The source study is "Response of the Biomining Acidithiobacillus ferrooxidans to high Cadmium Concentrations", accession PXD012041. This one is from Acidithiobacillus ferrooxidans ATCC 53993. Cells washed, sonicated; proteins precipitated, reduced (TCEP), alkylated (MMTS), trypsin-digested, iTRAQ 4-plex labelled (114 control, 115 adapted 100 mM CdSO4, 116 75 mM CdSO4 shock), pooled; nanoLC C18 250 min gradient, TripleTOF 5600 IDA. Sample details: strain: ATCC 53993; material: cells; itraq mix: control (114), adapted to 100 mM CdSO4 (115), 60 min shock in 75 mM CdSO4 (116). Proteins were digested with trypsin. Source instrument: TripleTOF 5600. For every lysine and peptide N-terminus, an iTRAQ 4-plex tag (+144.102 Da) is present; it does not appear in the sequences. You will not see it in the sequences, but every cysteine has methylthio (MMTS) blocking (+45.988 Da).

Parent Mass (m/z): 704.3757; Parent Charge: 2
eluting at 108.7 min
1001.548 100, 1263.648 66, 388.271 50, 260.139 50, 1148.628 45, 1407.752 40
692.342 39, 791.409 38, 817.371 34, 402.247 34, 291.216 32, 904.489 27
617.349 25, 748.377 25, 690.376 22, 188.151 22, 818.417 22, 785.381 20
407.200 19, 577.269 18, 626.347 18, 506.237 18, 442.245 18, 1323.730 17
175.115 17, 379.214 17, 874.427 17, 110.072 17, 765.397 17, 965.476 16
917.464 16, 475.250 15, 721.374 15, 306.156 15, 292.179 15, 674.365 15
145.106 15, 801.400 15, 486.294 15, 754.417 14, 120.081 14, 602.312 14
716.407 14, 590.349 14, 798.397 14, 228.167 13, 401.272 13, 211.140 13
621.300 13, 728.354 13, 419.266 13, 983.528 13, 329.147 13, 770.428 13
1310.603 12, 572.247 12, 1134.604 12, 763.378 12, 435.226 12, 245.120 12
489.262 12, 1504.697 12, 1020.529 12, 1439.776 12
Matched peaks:
* 306.156 = y2 +MR
* 692.342 = y6
* 791.409 = y7 +V
* 904.489 = y8 +L
* 1001.548 = y9 +P
* 1148.628 = y10 +F
* 260.139 = b1 +D
* 407.200 = b2 +F
* 617.349 = b4 +PL
* 716.407 = b5 +V
* 983.528 = y9-H2O
* 379.214 = a2
* 1407.752 = parent
* 120.081 = immonium F
Possible peptides:
#1 DFPLVGTVEMR	0.99
Modified residues: only the fixed ones; Chemical formula: C60[13C]3H102N15[15N]O18S; Theoretical neutral mass: 1406.7350 Da; Error: +1.3 ppm; Bonds covered: 6 of 10; Source protein: NADH-quinone oxidoreductase subunit C (nuoC, B5EN69); Residues: 154-164; Neutral mass: 1406.737 Da; Stretches of unproven order: G6-E9, M10-R11